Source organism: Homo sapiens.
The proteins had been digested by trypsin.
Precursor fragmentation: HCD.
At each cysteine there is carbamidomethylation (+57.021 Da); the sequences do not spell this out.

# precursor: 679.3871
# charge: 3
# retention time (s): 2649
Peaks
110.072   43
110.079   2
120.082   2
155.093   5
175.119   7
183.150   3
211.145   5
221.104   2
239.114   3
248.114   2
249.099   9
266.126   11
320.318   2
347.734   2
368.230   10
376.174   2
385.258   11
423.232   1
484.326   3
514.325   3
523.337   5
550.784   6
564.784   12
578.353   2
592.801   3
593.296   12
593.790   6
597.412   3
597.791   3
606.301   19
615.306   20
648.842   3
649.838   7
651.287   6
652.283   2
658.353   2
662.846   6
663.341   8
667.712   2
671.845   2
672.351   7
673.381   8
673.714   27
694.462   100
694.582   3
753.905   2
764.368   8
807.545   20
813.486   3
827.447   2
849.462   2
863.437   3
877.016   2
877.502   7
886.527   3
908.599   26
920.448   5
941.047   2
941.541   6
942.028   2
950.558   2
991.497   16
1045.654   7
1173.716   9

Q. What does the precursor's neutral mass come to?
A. 2035.139 Da = 3 × (m/z − 1.00728).

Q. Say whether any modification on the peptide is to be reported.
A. None to report.

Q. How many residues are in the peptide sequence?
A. Residues: 18.

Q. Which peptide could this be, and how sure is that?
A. HQQQELVGAHTIPLVPLR
Reliability: near certain
Alternatives: none

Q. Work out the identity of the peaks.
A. 110.072 is Imm-H; 175.119 is y1; 183.150 is int IP-CO; 211.145 is int IP; 221.104 is int HT-H2O; 239.114 is int HT; 248.114 is b2-H2O; 249.099 is b2-NH3; 266.126 is b2; 347.734 is y6^2; 368.230 is y3-NH3; 376.174 is b3-H2O; 385.258 is y3; 484.326 is y4; 514.325 is y9-H2O^2; 523.337 is y9^2; 564.784 is b10^2; 578.353 is y11-H2O^2; 597.412 is y5; 606.301 is b11-H2O^2; 615.306 is b11^2; 651.287 is b5; 662.846 is b12-H2O^2; 663.341 is b12-NH3^2; 671.845 is b12^2; 673.381 is precursor-H2O^3; 673.714 is precursor-NH3^3; 694.462 is y6; 764.368 is b6; 807.545 is y7; 813.486 is y15-NH3^2; 863.437 is b7; 877.016 is y16-H2O^2; 877.502 is y16-NH3^2; 908.599 is y8; 920.448 is b8; 941.047 is y17-H2O^2; 941.541 is y17-NH3^2; 991.497 is b9; 1045.654 is y9; 1173.716 is y11

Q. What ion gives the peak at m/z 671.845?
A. At m/z 671.845 the ion is b12^2, which denotes the first 12 residues (HQQQELVGAHTI), charge 2+.

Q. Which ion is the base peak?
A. m/z 694.462 corresponds to y6, i.e. the last 6 residues (PLVPLR), charge 1+.

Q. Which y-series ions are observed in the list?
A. y1, y3, y4, y5, y6, y7, y8, y9 and y11.